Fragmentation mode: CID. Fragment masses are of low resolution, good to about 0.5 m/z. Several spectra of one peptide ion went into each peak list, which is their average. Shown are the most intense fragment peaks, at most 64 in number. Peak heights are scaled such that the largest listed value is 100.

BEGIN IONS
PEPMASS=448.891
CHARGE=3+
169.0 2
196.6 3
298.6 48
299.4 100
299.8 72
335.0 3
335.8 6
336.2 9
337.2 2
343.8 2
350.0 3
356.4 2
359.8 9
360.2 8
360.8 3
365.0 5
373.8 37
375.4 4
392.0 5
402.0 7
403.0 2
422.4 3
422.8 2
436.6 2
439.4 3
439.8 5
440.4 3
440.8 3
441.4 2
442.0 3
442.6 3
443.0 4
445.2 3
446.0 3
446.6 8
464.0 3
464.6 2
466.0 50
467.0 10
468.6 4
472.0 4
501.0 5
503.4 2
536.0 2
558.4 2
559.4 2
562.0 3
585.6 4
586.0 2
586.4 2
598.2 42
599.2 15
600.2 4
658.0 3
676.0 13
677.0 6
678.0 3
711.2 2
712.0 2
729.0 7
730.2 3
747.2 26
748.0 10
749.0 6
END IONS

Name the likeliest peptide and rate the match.
- LDDSMGGAPVQVR: 99%

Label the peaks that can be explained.
y5(2+) at 299.4, b3 at 343.8, b8(2+) at 373.8, y3 at 402.0, y3 iso1 at 403.0, b5 at 562.0, y5 at 598.2, y5 iso1 at 599.2, b7 at 676.0, b7 iso1 at 677.0, b8 at 747.2

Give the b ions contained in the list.
b3, b5, b7 and b8.

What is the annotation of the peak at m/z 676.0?
At m/z 676.0: b7, corresponding to the first 7 residues (LDDSMGG), charge 1+.

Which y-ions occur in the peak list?
y3 and y5.

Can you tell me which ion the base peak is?
What appears at m/z 299.4 is y5(2+), namely the last 5 residues (PVQVR), charge 2+.